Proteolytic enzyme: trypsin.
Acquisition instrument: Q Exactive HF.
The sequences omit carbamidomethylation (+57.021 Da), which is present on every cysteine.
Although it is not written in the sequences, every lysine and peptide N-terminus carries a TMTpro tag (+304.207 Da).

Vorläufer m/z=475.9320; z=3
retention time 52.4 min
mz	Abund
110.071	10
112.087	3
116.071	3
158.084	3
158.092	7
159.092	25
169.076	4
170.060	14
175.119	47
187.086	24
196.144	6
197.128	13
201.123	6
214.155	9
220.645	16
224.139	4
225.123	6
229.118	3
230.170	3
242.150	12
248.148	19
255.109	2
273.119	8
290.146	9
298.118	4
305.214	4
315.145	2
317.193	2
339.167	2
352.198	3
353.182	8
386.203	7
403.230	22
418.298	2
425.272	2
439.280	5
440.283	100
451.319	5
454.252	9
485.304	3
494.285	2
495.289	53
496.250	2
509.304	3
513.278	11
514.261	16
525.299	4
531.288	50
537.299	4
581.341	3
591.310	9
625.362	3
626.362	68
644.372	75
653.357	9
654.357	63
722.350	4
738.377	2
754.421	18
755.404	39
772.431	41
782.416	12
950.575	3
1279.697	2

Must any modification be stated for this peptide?
No, there is none to report.

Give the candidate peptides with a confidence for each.
YWQIQLDR (confidence 99%)

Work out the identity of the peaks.
ion	m/z
y1	175.119
y2	290.146
y3	403.230
y4	531.288
y5	644.372
y6	772.431
b2	654.357
b3	782.416
y1-NH3	158.092
y2-NH3	273.119
y3-NH3	386.203
y4-H2O	513.278
y4-NH3	514.261
y6-NH3	755.404
a1	440.283
a2	626.362
a3	754.421
internal LD-CO	201.123
internal QI-CO	214.155
internal LD	229.118
internal QI	242.150
internal WQ	315.145
imm(R-NH3)	112.087
imm(W)	159.092
cleaved tag	305.214

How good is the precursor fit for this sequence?
The error is +0.3 ppm relative to the theoretical m/z of 475.9318.

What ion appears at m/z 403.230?
You are looking at y3 at m/z 403.230, which corresponds to the last 3 residues (LDR), charge 1+.

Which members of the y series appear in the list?
y1, y2, y3, y4, y5 and y6.